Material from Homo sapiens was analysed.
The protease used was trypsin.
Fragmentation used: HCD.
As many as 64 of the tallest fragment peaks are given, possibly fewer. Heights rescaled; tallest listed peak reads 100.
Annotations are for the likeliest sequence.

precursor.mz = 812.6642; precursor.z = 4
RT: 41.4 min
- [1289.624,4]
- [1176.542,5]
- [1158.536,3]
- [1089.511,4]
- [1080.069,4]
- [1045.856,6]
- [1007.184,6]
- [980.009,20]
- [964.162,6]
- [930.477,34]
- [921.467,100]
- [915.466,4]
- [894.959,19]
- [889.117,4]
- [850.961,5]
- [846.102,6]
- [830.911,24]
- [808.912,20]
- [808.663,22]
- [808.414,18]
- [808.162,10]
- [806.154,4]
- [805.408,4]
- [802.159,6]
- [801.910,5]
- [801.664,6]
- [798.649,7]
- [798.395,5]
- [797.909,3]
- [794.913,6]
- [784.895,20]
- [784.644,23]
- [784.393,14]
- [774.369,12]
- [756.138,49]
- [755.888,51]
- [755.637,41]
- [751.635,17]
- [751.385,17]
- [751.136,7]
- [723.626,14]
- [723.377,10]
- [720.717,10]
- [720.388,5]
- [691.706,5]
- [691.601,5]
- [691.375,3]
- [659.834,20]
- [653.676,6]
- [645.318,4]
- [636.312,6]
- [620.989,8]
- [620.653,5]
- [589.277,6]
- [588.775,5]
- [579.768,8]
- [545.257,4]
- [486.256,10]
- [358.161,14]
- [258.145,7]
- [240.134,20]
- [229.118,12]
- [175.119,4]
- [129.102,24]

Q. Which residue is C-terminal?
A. R, arginine.

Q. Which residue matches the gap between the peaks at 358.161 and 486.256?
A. A difference of 128.095 is observed; it matches lysine (K), residue mass 128.095.

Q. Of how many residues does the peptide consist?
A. It has 28 residues.

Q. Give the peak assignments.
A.
  175.119 y1
  229.118 b2
  240.134 internal EK-H2O
  258.145 internal EK
  358.161 b3
  486.256 b4
  545.257 b9++
  579.768 b10-H2O++
  588.775 b10++
  589.277 b10++ isotope
  620.653 y16+++
  620.989 y16+++ isotope
  636.312 b11-H2O++
  645.318 b11++
  653.676 y17+++
  659.834 y11++
  691.375 y18+++
  691.706 y18+++ isotope
  720.388 y19+++
  720.717 y19+++ isotope
  723.377 y25++++
  723.626 y25++++ isotope
  755.637 y26++++
  755.888 y26++++ isotope
  756.138 y26++++ 2nd isotope
  774.369 y13++
  784.393 y27++++
  784.644 y27++++ isotope
  784.895 y27++++ 2nd isotope
  808.162 precursor-H2O++++
  808.414 precursor-NH3++++
  808.663 precursor-NH3++++ isotope
  808.912 precursor-NH3++++ 2nd isotope
  830.911 y14++
  846.102 y22+++
  850.961 b15++
  889.117 y23+++
  894.959 y15++
  915.466 b24+++
  921.467 y24+++
  930.477 y16++
  964.162 y25+++
  980.009 y17++
  1007.184 y26+++
  1080.069 y19++
  1089.511 b9
  1158.536 b10-H2O
  1176.542 b10
  1289.624 b11

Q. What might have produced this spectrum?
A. IDEKPETFESLVAKLNDAERELSEISER [confident]